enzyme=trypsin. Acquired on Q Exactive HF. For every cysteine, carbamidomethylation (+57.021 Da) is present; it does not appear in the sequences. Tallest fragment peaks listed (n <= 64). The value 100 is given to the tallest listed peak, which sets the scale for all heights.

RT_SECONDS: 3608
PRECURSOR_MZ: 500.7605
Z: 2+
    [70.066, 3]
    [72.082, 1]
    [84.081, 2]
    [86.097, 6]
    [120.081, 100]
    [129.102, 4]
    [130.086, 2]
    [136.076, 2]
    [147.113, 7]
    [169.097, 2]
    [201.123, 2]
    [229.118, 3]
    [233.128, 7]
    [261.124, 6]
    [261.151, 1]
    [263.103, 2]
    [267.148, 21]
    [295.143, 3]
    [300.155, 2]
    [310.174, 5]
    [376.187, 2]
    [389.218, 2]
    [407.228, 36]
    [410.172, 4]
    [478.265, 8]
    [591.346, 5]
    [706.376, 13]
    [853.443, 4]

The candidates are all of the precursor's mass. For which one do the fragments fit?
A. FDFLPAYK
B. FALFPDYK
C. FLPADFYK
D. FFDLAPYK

D, FFDLAPYK. A count of matched b and y ions gives 7 for A, 3 for B, 3 for C and 9 for D.

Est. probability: 0.99
Peak identities:
ion	m/z
immonium F	120.081
y3	407.228
a2	267.148
y6	706.376
y4	478.265
y1	147.113
internal PY-CO	233.128
internal PY	261.124
immonium L/I	86.097
y2	310.174
y5	591.346
b3	410.172
y1-H2O	129.102
y7	853.443
internal DL	229.118
b2	295.143
immonium P	70.066
immonium K-NH3	84.081
internal FD	263.103
internal FDL	376.187
y1-NH3	130.086
internal AP	169.097
internal DLA	300.155
internal DL-CO	201.123
immonium Y	136.076
y3-H2O	389.218